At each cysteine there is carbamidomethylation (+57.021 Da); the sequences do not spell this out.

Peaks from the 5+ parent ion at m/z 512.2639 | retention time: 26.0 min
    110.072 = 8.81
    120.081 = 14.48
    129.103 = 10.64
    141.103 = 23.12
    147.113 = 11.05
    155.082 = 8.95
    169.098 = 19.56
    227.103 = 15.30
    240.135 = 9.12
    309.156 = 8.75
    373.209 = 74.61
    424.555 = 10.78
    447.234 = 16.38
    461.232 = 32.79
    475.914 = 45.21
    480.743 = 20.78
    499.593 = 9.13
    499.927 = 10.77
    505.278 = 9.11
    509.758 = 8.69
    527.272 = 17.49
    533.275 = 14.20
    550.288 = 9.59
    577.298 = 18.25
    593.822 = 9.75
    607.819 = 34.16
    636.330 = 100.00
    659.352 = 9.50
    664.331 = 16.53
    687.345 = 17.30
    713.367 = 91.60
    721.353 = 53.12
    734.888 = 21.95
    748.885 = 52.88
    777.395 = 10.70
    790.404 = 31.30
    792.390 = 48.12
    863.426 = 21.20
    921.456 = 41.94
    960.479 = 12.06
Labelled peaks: y1 147.113; y3 373.209; y5 577.298; y6 664.331; y7 721.353; y8 792.390; y9 863.426; y10 960.479; y10²⁺ 480.743; b4 550.288; b5 687.345; b7 921.456; b7²⁺ 461.232; b8²⁺ 509.758; b10²⁺ 607.819; b11²⁺ 636.330; b11³⁺ 424.555; b13²⁺ 713.367; b13³⁺ 475.914; b14²⁺ 748.885; b14³⁺ 499.593; b15³⁺ 533.275; y1-H2O 129.103; b15-H2O²⁺ 790.404; a5 659.352; internal-PA-CO 141.103; internal-GP 155.082; internal-PA 169.098; internal-PE 227.103; internal-PAA 240.135; internal-PPVGPG 505.278; H immonium 110.072; F immonium 120.081; b14³⁺ 13C 499.927
Top candidate: RQHQHPHPPVGPGATPAAGSGFPEK
Confidence: 0.99
Chemical formula: C113H169N37O32
Calculated monoisotopic mass: 2556.2734 Da
Matched intensity: 91%
From protein: Signal-induced proliferation-associated 1-like protein 3 (SIPA1L3, O60292)
Precursor neutral mass: 2556.283 Da
Order not fixed by the main ion series: R1-Q4, P6-H7, P9-V10, P12-G13, G21-F22, P23-E24

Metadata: Sample source (organism): Homo sapiens. Conditions of this sample: strain: HEK293; material: cells; fraction: 09. Digest: trypsin. Fragmentation mode: HCD.